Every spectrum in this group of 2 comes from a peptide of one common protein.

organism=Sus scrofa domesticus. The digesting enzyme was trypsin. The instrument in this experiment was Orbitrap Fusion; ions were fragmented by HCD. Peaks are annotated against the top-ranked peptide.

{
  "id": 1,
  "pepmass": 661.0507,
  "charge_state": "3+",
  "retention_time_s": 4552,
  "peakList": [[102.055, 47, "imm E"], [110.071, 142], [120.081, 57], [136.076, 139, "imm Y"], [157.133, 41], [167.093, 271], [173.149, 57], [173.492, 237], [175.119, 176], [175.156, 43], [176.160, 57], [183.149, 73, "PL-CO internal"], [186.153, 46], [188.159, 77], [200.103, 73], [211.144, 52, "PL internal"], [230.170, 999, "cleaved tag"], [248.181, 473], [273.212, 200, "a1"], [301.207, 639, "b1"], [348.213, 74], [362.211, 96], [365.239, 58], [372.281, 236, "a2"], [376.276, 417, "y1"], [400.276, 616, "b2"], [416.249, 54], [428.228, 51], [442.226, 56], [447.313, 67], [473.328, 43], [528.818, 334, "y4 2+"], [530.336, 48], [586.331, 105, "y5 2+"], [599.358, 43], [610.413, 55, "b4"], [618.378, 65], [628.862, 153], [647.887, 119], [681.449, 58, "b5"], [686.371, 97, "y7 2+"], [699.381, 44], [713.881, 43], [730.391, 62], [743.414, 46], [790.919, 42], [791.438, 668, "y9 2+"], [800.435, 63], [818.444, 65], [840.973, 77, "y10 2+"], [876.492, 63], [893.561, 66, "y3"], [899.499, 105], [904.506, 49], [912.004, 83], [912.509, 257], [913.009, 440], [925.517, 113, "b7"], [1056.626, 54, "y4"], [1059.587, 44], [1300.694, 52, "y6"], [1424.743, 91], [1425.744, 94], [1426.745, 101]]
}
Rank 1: [+229.1629]-AVPLAEDYC[+57.0215]K[+229.1629]K[+229.1629] (prob. 99%)

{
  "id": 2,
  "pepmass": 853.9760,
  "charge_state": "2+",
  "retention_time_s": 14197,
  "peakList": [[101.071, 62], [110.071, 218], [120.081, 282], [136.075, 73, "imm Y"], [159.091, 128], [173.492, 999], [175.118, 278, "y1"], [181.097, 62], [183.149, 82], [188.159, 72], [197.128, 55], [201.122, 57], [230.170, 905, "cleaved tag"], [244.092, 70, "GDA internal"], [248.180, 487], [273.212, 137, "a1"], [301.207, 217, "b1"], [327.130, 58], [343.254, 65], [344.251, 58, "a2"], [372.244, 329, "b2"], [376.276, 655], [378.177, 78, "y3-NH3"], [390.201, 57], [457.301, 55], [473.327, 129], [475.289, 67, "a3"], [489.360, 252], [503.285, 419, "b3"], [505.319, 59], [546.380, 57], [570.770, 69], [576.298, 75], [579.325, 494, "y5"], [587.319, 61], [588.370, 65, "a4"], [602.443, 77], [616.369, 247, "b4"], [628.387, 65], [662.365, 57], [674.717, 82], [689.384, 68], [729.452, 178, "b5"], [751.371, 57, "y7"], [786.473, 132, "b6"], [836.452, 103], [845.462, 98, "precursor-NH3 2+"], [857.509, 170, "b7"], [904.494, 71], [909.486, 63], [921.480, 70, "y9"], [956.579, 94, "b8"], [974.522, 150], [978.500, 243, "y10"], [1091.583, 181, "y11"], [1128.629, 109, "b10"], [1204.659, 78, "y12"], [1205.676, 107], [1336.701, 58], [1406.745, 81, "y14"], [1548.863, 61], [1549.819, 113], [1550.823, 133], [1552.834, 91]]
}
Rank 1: [+229.1629]-AAMLLGAVGDALGYR (prob. 99%)

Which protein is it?
Inactive ADP-ribosyltransferase ARH2 (ADPRHL1, A0A4X1U197).

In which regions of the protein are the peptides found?
AAMLLGAVGDALGYR (6-20), AVPLAEDYCKK (199-209).

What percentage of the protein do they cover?
7% (26 of 354 residues).